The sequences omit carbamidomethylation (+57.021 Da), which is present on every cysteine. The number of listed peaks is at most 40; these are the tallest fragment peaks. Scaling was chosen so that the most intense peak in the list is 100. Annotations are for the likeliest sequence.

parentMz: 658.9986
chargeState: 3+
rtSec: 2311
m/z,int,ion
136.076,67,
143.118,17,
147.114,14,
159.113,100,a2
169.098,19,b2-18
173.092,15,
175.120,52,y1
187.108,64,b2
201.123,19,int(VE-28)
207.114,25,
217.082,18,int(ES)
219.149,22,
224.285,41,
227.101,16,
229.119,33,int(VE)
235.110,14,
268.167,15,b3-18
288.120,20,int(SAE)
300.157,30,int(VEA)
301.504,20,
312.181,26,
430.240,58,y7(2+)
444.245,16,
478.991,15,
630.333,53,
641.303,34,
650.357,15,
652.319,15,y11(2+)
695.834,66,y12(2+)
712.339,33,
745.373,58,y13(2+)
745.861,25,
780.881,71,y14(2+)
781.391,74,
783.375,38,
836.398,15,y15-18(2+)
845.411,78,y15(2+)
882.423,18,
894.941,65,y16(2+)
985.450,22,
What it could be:
1) SVVEAVSAEEDLRESAQR	90%
Calculated mass: 1973.9654 Da
Mass error: +4.3 ppm
Explained intensity: 56%
Backbone bonds with an ion: 8 of 17
Organism: Streptomyces peucetius
Observed mass: 1973.974 Da
Order taken from the database: S1-V2, A8-D11, L12-Q17

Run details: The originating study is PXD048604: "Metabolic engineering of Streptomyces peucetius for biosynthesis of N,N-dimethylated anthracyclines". The sample comes from Streptomyces peucetius subsp. caesius. The digesting enzyme was trypsin. Acquired on Q Exactive HF with HCD.